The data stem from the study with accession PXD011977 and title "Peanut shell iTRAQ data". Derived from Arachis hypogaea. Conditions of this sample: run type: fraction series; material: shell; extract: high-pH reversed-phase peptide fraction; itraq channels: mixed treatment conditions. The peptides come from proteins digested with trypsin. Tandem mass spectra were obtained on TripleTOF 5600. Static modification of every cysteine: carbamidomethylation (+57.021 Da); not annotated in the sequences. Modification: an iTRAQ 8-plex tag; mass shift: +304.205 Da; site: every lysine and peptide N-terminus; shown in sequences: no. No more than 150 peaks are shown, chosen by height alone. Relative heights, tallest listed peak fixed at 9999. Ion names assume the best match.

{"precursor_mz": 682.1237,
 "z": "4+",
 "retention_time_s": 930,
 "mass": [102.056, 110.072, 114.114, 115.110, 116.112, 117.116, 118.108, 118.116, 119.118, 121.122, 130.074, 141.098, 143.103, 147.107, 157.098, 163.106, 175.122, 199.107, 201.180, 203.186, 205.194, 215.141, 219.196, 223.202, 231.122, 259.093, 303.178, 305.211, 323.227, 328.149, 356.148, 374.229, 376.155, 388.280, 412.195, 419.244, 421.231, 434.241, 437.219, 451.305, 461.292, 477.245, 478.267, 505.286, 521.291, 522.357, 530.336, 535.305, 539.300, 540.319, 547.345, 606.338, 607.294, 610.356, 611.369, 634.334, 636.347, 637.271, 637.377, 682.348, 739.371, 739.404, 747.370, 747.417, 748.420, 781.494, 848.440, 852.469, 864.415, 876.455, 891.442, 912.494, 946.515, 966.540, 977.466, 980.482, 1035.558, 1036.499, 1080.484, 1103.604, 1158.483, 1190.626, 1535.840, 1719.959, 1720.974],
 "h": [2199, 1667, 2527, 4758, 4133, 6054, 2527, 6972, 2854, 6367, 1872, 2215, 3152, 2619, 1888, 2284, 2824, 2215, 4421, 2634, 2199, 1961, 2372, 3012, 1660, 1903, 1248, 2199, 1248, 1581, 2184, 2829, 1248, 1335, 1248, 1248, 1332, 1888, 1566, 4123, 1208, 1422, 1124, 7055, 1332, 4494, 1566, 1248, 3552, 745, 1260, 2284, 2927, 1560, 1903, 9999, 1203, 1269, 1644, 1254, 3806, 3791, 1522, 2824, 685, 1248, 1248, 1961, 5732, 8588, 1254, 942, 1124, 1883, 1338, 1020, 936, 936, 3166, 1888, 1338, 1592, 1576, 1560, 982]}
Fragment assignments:
mz,ion
102.056,imm. E
114.114,reporter
115.110,reporter
116.112,reporter
117.116,reporter
118.108,reporter
118.116,reporter
119.118,reporter
121.122,reporter
305.211,intact tag
328.149,int. EPT
505.286,b2
522.357,y2
606.338,a3
634.334,b3
637.377,y3
747.417,b4
748.420,b4 iso1
876.455,b5
946.515,y6-H2O
1103.604,b7
1190.626,y8
1719.959,y10-NH3
1720.974,y10-NH3 iso1
Proposed peptides:
#1 EAEIEINKPEEPTDAK (0.99)
Modifications: only the fixed ones | Elemental formula: C98[13C]21H197N28[15N]3O40 | Precursor error: -10.7 ppm | Intensity explained: 42% | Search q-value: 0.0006 | Observed mass: 2724.466 Da | Residues whose order the peaks leave open: E1-A2, I6-N7, P9-T13, A15-K16